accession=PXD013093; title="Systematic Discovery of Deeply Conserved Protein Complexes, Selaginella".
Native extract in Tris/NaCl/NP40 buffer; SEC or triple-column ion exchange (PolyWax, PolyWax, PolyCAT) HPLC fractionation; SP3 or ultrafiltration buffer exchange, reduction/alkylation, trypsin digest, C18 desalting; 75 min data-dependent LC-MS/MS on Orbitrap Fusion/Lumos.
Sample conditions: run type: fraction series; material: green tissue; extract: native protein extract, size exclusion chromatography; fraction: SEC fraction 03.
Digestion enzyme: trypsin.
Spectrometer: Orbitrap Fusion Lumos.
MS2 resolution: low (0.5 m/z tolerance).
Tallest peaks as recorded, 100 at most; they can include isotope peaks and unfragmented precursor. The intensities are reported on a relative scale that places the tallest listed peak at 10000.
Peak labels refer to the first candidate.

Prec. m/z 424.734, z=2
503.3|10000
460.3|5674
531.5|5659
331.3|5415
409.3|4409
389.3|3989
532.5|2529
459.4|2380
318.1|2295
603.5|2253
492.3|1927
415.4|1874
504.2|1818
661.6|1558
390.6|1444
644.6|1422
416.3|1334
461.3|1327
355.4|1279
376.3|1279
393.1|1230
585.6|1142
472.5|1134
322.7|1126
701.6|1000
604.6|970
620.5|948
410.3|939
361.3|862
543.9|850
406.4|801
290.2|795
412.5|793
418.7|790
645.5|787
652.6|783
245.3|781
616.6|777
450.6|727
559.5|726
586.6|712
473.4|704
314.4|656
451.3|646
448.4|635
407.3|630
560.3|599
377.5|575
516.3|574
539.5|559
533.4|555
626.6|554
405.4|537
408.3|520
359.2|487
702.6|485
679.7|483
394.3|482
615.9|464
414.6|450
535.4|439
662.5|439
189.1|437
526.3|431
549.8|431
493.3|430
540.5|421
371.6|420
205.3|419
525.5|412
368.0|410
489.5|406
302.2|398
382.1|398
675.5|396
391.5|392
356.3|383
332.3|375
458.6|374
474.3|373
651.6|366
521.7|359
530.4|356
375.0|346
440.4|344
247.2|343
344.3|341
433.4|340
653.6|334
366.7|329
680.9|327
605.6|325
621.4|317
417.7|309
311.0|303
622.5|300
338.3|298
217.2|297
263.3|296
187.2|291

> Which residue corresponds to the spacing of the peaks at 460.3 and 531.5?
Here the gap is 71.2, a match for alanine (A) with its residue mass of 71.0.

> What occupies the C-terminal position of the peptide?
R (arginine).

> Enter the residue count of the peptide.
8 residues in total.

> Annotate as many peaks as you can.
187.2 b2-H2O, 318.1 b3, 322.7 y6++, 389.3 y3 or b4, 460.3 y4, 461.3 y4 isotope, 531.5 y5, 532.5 y5 isotope, 644.6 y6, 645.5 y6 isotope, 701.6 y7, 702.6 y7 isotope

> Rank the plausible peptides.
1) FGLAAVDR | 95%

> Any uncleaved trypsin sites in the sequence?
No missed cleavages.

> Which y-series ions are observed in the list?
y4, y5, y6 and y7.

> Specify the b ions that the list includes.
b3.

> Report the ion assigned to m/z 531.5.
The signal at m/z 531.5 is annotated y5: the last 5 residues (AAVDR), charge 1+.